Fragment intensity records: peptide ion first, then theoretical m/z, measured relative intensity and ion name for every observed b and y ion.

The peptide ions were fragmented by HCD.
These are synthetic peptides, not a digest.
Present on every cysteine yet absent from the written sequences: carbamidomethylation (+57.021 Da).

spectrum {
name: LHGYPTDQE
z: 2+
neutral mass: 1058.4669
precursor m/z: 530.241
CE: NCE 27
m/z;Intensity;ion
148.060;61.6;y1
251.150;30.2;b2
276.119;24.6;y2
284.648;6.1;b5++
308.172;22.4;b3
335.171;6.0;b6++
391.146;9.0;y3
392.685;36.3;b7++
456.714;17.0;b8++
471.235;100.0;b4
492.194;2.8;y4
568.288;14.0;b5
589.246;30.2;y5
669.336;54.9;b6
752.310;0.9;y6
784.362;73.3;b7
809.331;1.1;y7
912.421;48.6;b8
}

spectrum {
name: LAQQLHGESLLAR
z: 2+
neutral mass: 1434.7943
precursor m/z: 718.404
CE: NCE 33
m/z;Intensity;ion
175.119;33.0;y1
185.128;11.4;b2
246.156;4.4;y2
313.187;16.7;b3
359.240;3.5;y3
441.246;16.5;b4
441.743;20.0;y8++
554.330;9.6;b5
559.356;16.9;y5
562.315;2.8;y10++
626.344;6.9;y11++
661.862;16.4;y12++
688.399;5.4;y6
691.389;7.3;b6
745.420;73.1;y7
882.479;100.0;y8
964.485;3.4;b9
995.563;40.1;y9
1123.622;18.7;y10
1251.680;6.0;y11
}

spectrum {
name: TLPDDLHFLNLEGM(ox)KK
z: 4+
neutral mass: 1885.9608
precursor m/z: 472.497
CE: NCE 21
m/z;Intensity;ion
215.139;8.5;b2
361.199;0.2;y6++
418.221;0.2;y7++
449.248;0.6;y11+++
474.763;0.3;y8++
479.265;1.0;y4
525.933;0.2;y13+++
548.297;0.9;y9++
558.284;100.0;y14+++
595.978;0.3;y15+++
608.307;1.0;y5
616.826;0.2;y10++
673.368;0.5;y11++
721.391;0.5;y6
730.882;1.4;y12++
788.395;2.2;y13++
835.434;1.0;y7
}

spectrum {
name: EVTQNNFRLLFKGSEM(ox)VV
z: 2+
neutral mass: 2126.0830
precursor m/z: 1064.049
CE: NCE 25
m/z;Intensity;ion
229.118;7.6;b2
364.190;19.5;y3
637.286;23.9;y6
765.381;27.3;y7
882.457;46.9;b15++
899.469;9.8;y15++
912.450;34.9;y8
949.993;29.5;y16++
955.975;43.2;b16++
989.480;10.4;b8
999.527;12.6;y17++
1005.509;100.0;b17++
1215.648;37.9;b10
1362.716;31.8;b11
1490.811;37.9;b12
}

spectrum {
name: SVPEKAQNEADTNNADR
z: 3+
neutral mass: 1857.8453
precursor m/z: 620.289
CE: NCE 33
m/z;Intensity;ion
175.119;16.5;y1
187.108;26.2;b2
361.183;12.5;y3
475.226;11.9;y4
585.275;4.9;b11++
589.269;24.2;y5
690.317;36.3;y6
723.832;20.3;y13++
788.353;14.7;y14++
805.344;40.8;y7
836.880;100.0;y15++
876.381;38.9;y8
1005.423;7.3;y9
1119.466;14.4;y10
1247.525;8.6;y11
1318.562;9.9;y12
}

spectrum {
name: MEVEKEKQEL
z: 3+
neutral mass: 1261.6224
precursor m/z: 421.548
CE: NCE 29
m/z;Intensity;ion
132.102;93.7;y1
261.090;46.2;b2
360.159;9.7;b3
387.721;19.4;y6++
452.243;14.2;y7++
501.777;57.0;y8++
517.298;23.0;y4
566.298;100.0;y9++
646.341;21.9;y5
774.436;44.1;y6
903.478;25.8;y7
}

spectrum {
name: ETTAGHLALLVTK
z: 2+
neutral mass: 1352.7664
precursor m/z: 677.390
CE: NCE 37
m/z;Intensity;ion
147.113;57.3;y1
231.098;12.4;b2
248.160;100.0;y2
332.145;4.9;b3
347.229;29.3;y3
391.196;2.0;b8++
447.792;9.9;y8++
460.313;13.5;y4
476.303;10.0;y9++
511.821;7.3;y10++
562.345;7.1;y11++
573.397;11.1;y5
597.263;30.3;b6
612.869;4.2;y12++
644.434;27.4;y6
710.347;26.7;b7
757.518;23.7;y7
781.384;44.0;b8
894.468;45.9;b9
951.599;15.5;y9
1007.552;23.7;b10
1022.636;8.0;y10
1106.620;4.7;b11
1123.683;4.3;y11
}

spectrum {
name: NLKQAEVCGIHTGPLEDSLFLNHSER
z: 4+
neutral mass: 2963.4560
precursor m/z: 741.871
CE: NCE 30
m/z;Intensity;ion
175.119;70.3;y1
228.134;51.0;b2
321.651;20.9;y5++
378.193;36.2;y6++
391.194;33.8;y3
451.728;37.8;y7++
484.288;21.4;b4
528.253;33.1;y4
551.786;19.8;y9++
617.971;37.5;y16+++
625.819;32.3;b11++
642.295;100.0;y5
704.854;20.6;b13++
730.362;20.2;y12++
737.369;83.5;b20+++
755.379;87.3;y6
778.889;31.8;y13++
807.400;36.8;y14++
827.732;42.3;y22+++
857.923;43.6;y15++
870.419;59.6;y23+++
902.448;83.3;y7
926.453;49.9;y16++
975.473;70.6;b18++
1011.506;30.0;y18++
1032.015;28.5;b19++
}

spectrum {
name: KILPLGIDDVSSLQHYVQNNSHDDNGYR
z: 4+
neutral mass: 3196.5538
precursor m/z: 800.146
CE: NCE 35
m/z;Intensity;ion
175.119;85.7;y1
242.186;34.7;b2
355.270;100.0;b3
395.204;14.3;y3
438.683;26.1;y7++
482.199;14.5;y8++
483.287;31.2;b9++
509.247;94.9;y4
539.221;12.6;y9++
573.580;16.6;y14+++
624.274;60.5;y5
709.806;13.2;y12++
739.301;75.3;y6
783.348;13.9;y20+++
859.867;71.5;y14++
876.359;39.2;y7
878.392;17.4;y23+++
948.438;36.2;y25+++
963.391;38.4;y8
965.567;17.2;b9
1023.954;20.6;y17++
1067.470;28.6;y18++
1077.434;21.6;y9
1117.005;22.2;y19++
1174.518;31.2;y20++
1191.477;41.3;y10
1232.031;29.8;y21++
1317.084;26.0;y23++
1319.536;26.6;y11
1373.626;18.5;y24++
1418.604;32.8;y12
}

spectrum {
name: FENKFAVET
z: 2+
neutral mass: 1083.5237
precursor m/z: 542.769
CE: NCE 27
m/z;Intensity;ion
120.066;100.0;y1
277.118;82.5;b2
348.177;4.4;y3
369.184;7.9;b6++
391.161;4.8;b3
404.714;15.1;y7++
418.719;5.7;b7++
419.214;10.1;y4
469.235;8.9;y8++
483.240;11.4;b8++
519.256;7.8;b4
566.282;5.0;y5
666.325;8.0;b5
694.377;8.6;y6
737.362;42.0;b6
808.420;41.5;y7
836.430;69.2;b7
937.463;11.5;y8
965.473;29.8;b8
}